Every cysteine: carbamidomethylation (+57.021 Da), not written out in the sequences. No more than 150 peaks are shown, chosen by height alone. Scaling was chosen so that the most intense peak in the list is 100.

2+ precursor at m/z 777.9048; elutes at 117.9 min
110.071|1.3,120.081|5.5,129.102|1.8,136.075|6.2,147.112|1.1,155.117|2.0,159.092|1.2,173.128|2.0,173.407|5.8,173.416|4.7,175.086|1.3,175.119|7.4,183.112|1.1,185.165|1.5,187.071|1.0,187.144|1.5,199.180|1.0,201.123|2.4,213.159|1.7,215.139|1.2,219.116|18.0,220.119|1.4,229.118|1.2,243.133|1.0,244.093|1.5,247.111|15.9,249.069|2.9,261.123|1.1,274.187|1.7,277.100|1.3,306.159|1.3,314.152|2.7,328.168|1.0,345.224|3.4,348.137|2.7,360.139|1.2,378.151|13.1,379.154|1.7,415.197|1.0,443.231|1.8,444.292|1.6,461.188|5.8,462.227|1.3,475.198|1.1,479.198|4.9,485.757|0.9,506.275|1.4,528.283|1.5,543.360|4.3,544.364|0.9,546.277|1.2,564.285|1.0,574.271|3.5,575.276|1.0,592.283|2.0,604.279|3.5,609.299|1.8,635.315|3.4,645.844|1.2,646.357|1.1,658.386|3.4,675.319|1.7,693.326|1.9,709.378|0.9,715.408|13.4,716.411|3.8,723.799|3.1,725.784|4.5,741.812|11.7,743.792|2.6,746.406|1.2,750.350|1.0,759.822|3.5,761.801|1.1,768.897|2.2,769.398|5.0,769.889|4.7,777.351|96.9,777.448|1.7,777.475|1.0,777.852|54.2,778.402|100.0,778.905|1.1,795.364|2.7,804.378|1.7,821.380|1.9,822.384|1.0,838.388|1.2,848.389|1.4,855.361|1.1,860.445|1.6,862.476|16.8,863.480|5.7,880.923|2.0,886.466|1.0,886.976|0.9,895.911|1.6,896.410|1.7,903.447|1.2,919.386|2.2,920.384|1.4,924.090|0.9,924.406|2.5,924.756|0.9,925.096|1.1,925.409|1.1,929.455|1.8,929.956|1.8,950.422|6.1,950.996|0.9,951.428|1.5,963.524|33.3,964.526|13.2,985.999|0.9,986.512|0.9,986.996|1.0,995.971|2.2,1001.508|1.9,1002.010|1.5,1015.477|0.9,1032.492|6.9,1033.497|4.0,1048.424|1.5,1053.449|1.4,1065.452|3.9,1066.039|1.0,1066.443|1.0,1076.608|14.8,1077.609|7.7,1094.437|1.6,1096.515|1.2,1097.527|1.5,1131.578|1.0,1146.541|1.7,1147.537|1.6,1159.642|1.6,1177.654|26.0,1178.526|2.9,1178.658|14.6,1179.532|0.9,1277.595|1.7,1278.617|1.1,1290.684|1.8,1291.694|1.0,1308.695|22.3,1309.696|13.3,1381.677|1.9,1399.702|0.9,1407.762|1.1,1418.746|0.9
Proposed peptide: M[+15.9949]VMTLTFGDVVAVR
Certainty: almost certain, 99%
Formula: C68H115N17O20S2 | Calculated mass: 1553.7946 Da | Precursor mass error: +0.3 ppm | Explained intensity: 40% | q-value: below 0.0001 | Protein: Fatty acid-binding protein, brain (FABP7, O15540) | Protein positions: 114-127 | Protein's organism: Homo sapiens | Residues whose order the peaks leave open: none
Peaks accounted for:
175.119: y1
274.187: y2
345.224: y3
444.292: y4
543.360: y5
658.386: y6
715.408: y7
862.476: y8
963.524: y9
1076.608: y10
1177.654: y11
1308.695: y12
1407.762: y13
247.111: b2
378.151: b3
479.198: b4
592.283: b5
693.326: b6
1159.642: y11-H2O
1290.684: y12-H2O
645.844: y12-H2O 2+
183.112: b2-CH4SO
314.152: b3-CH4SO
360.139: b3-H2O
415.197: b4-CH4SO
461.188: b4-H2O
528.283: b5-CH4SO
574.271: b5-H2O
675.319: b6-H2O
219.116: a2
564.285: a5
768.897: parent-H2O 2+
187.144: internal TL-CO
215.139: internal TL
120.081: immonium F
220.119: a2 iso1
379.154: b3 iso1
544.364: y5 iso1
575.276: b5-H2O iso1
716.411: y7 iso1
863.480: y8 iso1
964.526: y9 iso1
1077.609: y10 iso1
1178.658: y11 iso1
1291.694: y12-H2O iso1
1309.696: y12 iso1

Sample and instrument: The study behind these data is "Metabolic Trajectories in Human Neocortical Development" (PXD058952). Sample origin: Homo sapiens. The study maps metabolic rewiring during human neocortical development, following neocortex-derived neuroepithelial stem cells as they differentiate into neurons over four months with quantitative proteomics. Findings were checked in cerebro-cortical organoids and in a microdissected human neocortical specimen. Enzyme: trypsin. Measured on Orbitrap Fusion (HCD).